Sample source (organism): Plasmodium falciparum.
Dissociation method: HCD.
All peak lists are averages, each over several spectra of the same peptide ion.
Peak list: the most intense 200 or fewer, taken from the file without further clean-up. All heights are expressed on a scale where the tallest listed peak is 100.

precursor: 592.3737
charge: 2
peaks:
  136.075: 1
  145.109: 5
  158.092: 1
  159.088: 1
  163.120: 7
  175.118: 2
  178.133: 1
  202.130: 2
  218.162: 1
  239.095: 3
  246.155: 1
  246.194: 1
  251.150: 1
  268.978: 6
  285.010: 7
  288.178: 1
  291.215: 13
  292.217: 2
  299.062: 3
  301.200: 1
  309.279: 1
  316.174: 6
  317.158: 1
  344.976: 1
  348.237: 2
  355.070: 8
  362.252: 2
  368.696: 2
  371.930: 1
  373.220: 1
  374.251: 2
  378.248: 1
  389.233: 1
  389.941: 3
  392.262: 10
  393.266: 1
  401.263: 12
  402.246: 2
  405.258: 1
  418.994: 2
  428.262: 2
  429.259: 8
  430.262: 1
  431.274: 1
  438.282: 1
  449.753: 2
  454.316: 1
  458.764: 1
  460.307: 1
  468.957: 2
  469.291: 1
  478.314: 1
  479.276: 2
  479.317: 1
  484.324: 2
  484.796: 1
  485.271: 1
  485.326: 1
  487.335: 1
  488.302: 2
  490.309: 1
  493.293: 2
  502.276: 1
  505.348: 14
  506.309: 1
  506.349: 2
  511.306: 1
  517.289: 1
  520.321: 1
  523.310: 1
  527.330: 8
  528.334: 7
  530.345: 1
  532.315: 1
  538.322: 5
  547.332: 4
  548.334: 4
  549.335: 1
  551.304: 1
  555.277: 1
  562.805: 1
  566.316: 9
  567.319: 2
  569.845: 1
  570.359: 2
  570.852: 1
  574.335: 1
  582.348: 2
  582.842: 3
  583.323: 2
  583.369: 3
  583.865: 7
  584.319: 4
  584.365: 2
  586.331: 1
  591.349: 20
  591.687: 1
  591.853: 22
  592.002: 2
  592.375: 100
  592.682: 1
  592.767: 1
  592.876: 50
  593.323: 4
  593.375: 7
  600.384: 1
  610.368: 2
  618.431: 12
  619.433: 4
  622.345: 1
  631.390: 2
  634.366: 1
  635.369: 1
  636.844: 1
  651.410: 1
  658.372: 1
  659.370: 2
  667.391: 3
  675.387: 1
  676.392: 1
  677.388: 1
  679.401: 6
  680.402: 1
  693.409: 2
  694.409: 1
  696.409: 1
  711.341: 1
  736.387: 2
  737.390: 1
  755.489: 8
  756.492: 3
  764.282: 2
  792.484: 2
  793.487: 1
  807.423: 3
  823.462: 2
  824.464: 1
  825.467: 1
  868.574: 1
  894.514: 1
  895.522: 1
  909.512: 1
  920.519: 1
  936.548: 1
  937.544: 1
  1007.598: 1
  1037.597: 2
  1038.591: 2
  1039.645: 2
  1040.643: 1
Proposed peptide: (itraq4)-GNIHLLTK(itraq4)
ID confidence: 99%
Modifications: an iTRAQ 4-plex tag on the N-terminus and an iTRAQ 4-plex tag on K8
Molecular formula: C48[13C]6H94N14[15N]2O13
Share of listed intensity explained: 56%
Backbone bonds with an ion: 7 of 7
Order taken from the database: none
Identified fragments:
m/z 592.375: prec²⁺
m/z 592.876: prec²⁺ M+1
m/z 505.348: y3
m/z 291.215: y1
m/z 401.263: a3
m/z 618.431: y4
m/z 392.262: y2
m/z 566.316: b4
m/z 755.489: y5
m/z 429.259: b3
m/z 583.865: prec-NH3²⁺
m/z 593.375: prec²⁺ M+2
m/z 679.401: b5
m/z 316.174: b2
m/z 538.322: a4
m/z 145.109: cleaved tag
m/z 619.433: y4 M+1
m/z 756.492: y5 M+1
m/z 583.369: prec-H2O²⁺
m/z 567.319: b4 M+1
m/z 506.349: y3 M+1
m/z 202.130: b1
m/z 584.365: prec-NH3²⁺ M+1
m/z 374.251: y2-H2O
m/z 792.484: b6
m/z 292.217: y1 M+1
m/z 288.178: a2
m/z 680.402: b5 M+1
m/z 393.266: y2 M+1
m/z 487.335: y3-H2O
m/z 430.262: b3 M+1
m/z 378.248: y5²⁺
m/z 651.410: a5
m/z 868.574: y6
m/z 251.150: internal IH
m/z 793.487: b6 M+1